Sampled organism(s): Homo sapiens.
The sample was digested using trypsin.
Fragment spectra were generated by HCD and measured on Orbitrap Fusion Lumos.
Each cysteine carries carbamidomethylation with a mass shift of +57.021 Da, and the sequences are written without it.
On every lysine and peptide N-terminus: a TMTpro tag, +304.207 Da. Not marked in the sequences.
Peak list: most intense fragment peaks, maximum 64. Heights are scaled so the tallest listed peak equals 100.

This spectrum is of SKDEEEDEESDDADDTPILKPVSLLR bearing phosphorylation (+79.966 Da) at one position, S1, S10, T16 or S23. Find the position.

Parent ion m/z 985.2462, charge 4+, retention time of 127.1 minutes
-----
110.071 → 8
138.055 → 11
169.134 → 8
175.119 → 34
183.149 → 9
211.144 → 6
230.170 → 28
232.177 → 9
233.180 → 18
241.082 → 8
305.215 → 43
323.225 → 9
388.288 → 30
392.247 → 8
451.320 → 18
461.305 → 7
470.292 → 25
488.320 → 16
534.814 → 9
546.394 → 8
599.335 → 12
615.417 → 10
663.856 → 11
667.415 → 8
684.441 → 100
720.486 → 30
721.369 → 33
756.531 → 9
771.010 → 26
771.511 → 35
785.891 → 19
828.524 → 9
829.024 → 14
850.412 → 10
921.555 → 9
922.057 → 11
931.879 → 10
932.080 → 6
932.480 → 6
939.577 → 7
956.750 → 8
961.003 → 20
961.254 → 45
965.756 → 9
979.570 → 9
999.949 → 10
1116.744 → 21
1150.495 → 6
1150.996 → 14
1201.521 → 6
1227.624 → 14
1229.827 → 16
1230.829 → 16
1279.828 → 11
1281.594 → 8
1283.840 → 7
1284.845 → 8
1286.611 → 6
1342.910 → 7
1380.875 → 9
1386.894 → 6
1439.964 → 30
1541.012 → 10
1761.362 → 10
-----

SKDEEEDEES(ph)DDADDTPILKPVSLLR, modified at S10. Ion evidence (y11 2+ at 771.010, y12 2+ at 828.524 and y11 at 1541.012) fits S10, not T16. Checked against b3 2+ at 470.292, b7 2+ at 721.369 and b8 2+ at 785.891: S10 fits, no fit for S1. Looking at y6 at 684.441, y10 2+ at 720.486 and y10 at 1439.964, the match is with S10, not with S23.

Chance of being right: 99%
Peak identities:
175.119  y1
183.149  int(PI-CO)
211.144  int(PI)
305.215  cleaved tag
392.247  b1
470.292  b3 2+
488.320  y4
534.814  b4 2+
546.394  int(LK)
599.335  b5 2+
615.417  y8 2+
663.856  b6 2+
667.415  y6-NH3
684.441  y6
720.486  y10 2+
721.369  b7 2+
756.531  int(PILK)
771.010  y11 2+
771.511  y11 2+ 13C
785.891  b8 2+
828.524  y12 2+
829.024  y12 2+ 13C
850.412  b9 2+
921.555  y14 2+
922.057  y14 2+ 13C
939.577  b3
999.949  b12-H3PO4 2+
1116.744  y7
1150.495  b15-H3PO4 2+
1150.996  b15-H3PO4 2+ 13C
1229.827  y8
1230.829  y8 13C
1342.910  y9
1439.964  y10
1541.012  y11